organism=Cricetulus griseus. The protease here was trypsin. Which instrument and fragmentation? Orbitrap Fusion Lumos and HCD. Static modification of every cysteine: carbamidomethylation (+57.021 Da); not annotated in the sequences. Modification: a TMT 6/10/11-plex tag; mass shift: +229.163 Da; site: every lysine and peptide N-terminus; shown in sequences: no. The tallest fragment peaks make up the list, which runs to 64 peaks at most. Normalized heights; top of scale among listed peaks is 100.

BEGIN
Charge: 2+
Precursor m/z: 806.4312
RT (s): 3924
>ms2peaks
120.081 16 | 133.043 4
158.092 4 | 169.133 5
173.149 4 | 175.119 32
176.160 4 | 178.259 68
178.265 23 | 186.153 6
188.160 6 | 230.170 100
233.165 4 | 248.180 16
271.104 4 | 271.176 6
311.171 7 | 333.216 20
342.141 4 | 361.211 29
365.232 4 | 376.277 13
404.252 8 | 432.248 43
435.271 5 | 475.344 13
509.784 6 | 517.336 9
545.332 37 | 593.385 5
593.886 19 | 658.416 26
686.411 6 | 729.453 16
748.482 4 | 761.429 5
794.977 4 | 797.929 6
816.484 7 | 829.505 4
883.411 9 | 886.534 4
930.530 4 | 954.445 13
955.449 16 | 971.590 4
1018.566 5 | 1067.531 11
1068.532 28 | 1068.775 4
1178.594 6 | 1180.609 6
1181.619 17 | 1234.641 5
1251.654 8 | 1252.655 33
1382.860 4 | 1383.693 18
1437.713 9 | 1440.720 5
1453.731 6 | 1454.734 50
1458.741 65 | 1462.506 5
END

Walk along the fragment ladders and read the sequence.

For the precursor at m/z 806.4312 in charge state 2+, the neutral mass is 1610.848 Da.

The y ladder begins at 19.018 (water plus a proton) and is read from the C-terminus:
y1 175.119: +156.101 = R
y3 435.271: +260.152 = perhaps F + L/I (order unknown)
y 883.411: +448.140 = residues not identified by this step
y 954.445: +71.034 = A
y 1067.531: +113.086 = L/I
y 1180.609: +113.078 = L/I
y 1251.654: +71.045 = A
Subtract the last y ion from the whole peptide (MH+): 360.20 = M with the terminal +229.16

b ions, from the N-terminus, starting at a proton (1.007):
b1 361.211: +360.204 = M with the terminal +229.16
b2 432.248: +71.037 = A
b3 545.332: +113.084 = L/I
b4 658.416: +113.084 = L/I
b5 729.453: +71.037 = A
b6 816.484: +87.031 = S
b7 930.530: +114.046 = N

Between the cleavages of b 930.530 and y 435.271, by the precursor mass: 247.06 = perhaps C(+57.02) + S (order unknown)

The steps fix MALLASN[247.06 Da][260.152 Da]R, where a mass stands for residues that they leave open. Each L may be isoleucine.

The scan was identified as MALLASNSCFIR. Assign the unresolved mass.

247.06: SC(+57.02), 247.063 by calculation
260.152: FI, 260.152 by calculation
Peptide mass: 1610.848 Da (calculated).

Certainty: secure, 99%
What each peak is:
175.119 y1
435.271 y3
883.411 y7
954.445 y8
1067.531 y9
1180.609 y10
1251.654 y11
361.211 b1
432.248 b2
545.332 b3
658.416 b4
729.453 b5
816.484 b6
930.530 b7
158.092 y1-NH3
271.176 y2-NH3
333.216 a1
404.252 a2
517.336 a3
120.081 immonium F
133.043 immonium C(cam)
230.170 intact tag